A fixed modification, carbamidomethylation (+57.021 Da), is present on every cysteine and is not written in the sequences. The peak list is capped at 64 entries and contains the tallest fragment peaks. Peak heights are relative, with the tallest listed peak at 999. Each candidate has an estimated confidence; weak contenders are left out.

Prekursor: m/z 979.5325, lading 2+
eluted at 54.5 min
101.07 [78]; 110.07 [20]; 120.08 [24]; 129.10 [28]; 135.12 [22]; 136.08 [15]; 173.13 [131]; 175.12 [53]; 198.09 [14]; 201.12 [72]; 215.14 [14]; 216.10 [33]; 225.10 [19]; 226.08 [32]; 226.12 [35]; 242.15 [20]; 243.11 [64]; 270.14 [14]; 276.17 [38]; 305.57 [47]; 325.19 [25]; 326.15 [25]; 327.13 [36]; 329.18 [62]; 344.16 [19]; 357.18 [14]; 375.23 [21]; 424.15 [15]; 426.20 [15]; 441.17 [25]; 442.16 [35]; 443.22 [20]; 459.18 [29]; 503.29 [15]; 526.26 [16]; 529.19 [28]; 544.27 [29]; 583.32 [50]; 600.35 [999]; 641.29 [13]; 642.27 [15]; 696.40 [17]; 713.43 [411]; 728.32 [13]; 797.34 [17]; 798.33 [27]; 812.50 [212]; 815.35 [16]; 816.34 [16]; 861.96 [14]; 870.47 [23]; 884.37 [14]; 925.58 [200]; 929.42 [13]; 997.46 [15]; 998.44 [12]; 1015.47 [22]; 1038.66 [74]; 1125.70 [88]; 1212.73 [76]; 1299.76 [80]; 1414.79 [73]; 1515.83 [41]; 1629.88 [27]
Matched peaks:
imm(Q): 101.07
a2: 173.13
y1: 175.12
internal-NT-H2O: 198.09
b2: 201.12
internal-NT: 216.10
internal-PQ: 226.12
internal-IQ: 242.15
internal-QN: 243.11
y2: 276.17
internal-PQV: 325.19
internal-QNT-H2O: 326.15
b3: 329.18
internal-QNT: 344.16
y3: 375.23
b4-NH3: 426.20
b4: 443.22
internal-QNTD: 459.18
y4: 503.29
b5-H2O: 526.26
b5: 544.27
y5-NH3: 583.32
y5: 600.35
b6-H2O: 641.29
b6-NH3: 642.27
y6-NH3: 696.40
y6: 713.43
b7-H2O: 728.32
y7: 812.50
b8-H2O: 815.35
b8-NH3: 816.34
y16-H2O++: 870.47
y8: 925.58
b10-H2O: 1015.47
y9: 1038.66
y10: 1125.70
y11: 1212.73
y12: 1299.76
y13: 1414.79
y14: 1515.83
y15: 1629.88
Call: SIQNTDSSSLLVIPQVTR
Certainty: 99%
Modified residues: none
Error: +1.2 ppm
Bonds covered: 16 of 17
Species: Mus musculus
Peptide ends: one end was not made by the enzyme

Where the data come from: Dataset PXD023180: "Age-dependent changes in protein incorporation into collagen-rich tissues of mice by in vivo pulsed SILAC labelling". The sample analysed here came from Mus musculus. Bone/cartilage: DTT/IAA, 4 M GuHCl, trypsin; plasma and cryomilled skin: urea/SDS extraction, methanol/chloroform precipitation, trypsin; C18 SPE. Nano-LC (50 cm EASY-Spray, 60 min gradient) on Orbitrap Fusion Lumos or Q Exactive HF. The sample: treatment: pulsed SILAC heavy lysine diet. Proteolysis was carried out with trypsin. The technique used to fragment the peptides was HCD.